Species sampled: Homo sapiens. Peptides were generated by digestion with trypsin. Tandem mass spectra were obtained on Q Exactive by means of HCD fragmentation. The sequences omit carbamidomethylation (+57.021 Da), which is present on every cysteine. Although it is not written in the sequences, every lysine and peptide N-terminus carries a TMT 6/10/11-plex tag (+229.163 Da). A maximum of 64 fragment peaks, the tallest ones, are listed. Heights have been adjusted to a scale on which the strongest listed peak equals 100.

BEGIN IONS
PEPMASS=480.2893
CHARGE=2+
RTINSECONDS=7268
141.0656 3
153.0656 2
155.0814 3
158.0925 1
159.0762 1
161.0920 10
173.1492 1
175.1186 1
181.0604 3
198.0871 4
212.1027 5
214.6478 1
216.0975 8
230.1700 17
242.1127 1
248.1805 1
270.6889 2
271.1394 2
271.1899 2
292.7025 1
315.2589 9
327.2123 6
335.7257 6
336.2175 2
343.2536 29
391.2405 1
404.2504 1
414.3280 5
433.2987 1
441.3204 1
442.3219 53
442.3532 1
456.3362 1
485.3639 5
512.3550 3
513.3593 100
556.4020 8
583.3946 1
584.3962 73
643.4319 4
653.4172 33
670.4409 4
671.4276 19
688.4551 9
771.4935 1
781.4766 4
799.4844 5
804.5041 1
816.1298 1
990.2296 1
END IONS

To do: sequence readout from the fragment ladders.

Precursor m/z 480.2893 at 2+ works out to 958.564 Da neutral mass.

Starting from a proton (1.007), the b series reads from the N-terminus:
b1 343.2536: +342.2463 = L/I with the terminal +229.16
b2 442.3219: +99.0683 = V
b3 513.3593: +71.0374 = A
b4 584.3962: +71.0369 = A
b5 671.4276: +87.0314 = S
b6 799.4844: +128.0568 = Q
Between the last b ion and the whole peptide (MH+ - H2O): 142.08 = a mass that would fit A + A

Combined: LVAASQ{142.08}. These steps give only the mass of each gap. I and L are not distinguished.

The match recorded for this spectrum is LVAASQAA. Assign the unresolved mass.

Gap 142.08 -> AA (142.074)
Peptide mass: 958.565 Da (calculated).

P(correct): 99%
Peak assignments: y2 +AA = 161.0920, b1 +L = 343.2536, b2 +V = 442.3219, b3 +A = 513.3593, b4 +A = 584.3962, b5 +S = 671.4276, b6 +Q = 799.4844, y3-H2O = 271.1394, b5-H2O = 653.4172, b6-H2O = 781.4766, a1 = 315.2589, a2 = 414.3280, a3 = 485.3639, a4 = 556.4020, a5 = 643.4319, a6 = 771.4935, int(AS-H2O) = 141.0656, int(AS) = 159.0762, int(SQ-H2O) = 198.0871, int(SQ) = 216.0975, cleaved tag = 230.1700